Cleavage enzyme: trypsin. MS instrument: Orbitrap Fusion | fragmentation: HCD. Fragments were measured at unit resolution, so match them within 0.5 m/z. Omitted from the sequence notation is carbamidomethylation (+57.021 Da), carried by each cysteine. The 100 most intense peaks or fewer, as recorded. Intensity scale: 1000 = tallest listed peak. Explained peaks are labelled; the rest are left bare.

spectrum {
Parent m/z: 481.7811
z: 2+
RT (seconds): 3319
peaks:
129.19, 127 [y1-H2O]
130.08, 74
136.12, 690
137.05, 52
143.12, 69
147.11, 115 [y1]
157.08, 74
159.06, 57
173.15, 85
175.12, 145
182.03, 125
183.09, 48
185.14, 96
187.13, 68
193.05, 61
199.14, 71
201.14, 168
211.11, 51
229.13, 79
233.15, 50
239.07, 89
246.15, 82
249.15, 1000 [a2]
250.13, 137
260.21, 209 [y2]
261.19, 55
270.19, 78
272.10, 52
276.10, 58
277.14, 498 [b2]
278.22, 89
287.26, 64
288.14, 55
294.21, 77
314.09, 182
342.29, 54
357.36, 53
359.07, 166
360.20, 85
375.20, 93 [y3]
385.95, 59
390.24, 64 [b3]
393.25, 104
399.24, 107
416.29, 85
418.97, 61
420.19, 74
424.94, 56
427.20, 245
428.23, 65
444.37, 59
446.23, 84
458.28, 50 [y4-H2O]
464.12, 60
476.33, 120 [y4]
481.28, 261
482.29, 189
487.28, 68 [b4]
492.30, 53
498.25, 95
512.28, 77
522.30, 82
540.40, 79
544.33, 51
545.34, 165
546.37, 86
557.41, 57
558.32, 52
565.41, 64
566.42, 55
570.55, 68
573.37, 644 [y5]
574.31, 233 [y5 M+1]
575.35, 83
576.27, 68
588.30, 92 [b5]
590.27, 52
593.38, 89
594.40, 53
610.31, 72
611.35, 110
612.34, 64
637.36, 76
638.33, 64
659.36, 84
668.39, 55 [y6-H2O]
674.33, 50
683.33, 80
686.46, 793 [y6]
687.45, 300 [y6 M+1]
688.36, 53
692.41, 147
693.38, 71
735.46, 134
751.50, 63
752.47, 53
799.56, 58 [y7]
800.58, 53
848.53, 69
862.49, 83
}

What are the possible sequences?
1. YILPTDLK (prob. 0.99)

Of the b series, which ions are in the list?
b2, b3, b4 and b5.